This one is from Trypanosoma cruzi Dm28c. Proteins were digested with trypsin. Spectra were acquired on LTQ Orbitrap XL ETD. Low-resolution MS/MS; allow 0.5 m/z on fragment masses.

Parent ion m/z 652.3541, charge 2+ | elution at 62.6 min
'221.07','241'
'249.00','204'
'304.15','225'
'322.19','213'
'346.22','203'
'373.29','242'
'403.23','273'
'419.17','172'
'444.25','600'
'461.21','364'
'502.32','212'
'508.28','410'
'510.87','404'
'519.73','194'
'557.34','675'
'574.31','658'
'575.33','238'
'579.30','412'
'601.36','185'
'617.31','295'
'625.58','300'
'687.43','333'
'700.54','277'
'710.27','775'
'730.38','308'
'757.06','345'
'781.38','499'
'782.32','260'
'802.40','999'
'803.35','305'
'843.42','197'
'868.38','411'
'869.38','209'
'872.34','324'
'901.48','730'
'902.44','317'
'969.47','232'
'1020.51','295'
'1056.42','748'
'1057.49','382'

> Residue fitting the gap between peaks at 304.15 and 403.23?
Between the peaks lies a gap of 99.08, matching valine (V), for which the residue mass is 99.07.

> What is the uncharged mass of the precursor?
By the relation M = (m/z − 1.00728) × 2, M is 1302.694 Da.

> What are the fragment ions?
y(3)+	346.22
y(4)+	461.21
y(5)+	574.31
y(6)+	687.43
y(7)+	802.40
y(8)+	901.48
b(3)+	304.15
b(4)+	403.23
b(5)+	502.32
b(6)+	617.31
b(7)+	730.38
b(8)+	843.42
y(5)+ isotope	575.33
y(7)+ isotope	803.35
y(8)+ isotope	902.44

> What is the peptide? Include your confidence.
* VGFVVDIIDGNR | very high

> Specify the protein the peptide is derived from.
Putative 60S ribosomal protein L14 (C4B63_49g162, A0A2V2V4S0), residues 24 to 35.

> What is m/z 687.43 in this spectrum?
m/z 687.43 is identified as y(6)+, representing the last 6 residues (IIDGNR), charge 1+.